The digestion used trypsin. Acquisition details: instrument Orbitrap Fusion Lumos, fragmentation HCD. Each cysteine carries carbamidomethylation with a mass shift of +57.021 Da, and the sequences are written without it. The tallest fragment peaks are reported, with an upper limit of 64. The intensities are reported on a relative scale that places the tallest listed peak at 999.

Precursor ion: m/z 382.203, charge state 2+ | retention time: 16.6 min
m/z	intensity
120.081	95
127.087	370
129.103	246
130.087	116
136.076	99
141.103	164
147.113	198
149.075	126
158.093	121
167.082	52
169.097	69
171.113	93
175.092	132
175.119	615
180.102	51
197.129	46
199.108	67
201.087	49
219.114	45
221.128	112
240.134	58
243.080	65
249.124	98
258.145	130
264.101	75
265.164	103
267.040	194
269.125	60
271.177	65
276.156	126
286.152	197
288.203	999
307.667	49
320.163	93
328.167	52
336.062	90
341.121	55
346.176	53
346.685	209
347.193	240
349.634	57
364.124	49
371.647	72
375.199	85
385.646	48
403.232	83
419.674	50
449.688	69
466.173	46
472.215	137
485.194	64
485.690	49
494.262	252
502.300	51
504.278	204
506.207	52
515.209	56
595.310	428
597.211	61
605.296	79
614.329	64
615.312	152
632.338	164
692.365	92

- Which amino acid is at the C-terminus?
  Lysine (K)

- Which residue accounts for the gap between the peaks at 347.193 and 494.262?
  The gap equals 147.069 and corresponds to phenylalanine (F), which has a residue mass of 147.068.

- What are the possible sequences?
    APTFAEK, probability 0.99

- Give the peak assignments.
  imm F 120.08, y1-H2O 129.10, y1-NH3 130.09, a2 141.10, y1 147.11, b2 169.10, y2-H2O 258.15, y2 276.16, int TFA 320.16, int PTF-H2O 328.17, int PTF 346.18, y6++ 346.69, y3 347.19, y4 494.26, y5 595.31, y6 692.37

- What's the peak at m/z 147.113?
  At m/z 147.113 the ion is y1, which denotes the last residue (K), charge 1+.

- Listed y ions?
  y1, y2, y3, y4, y5 and y6.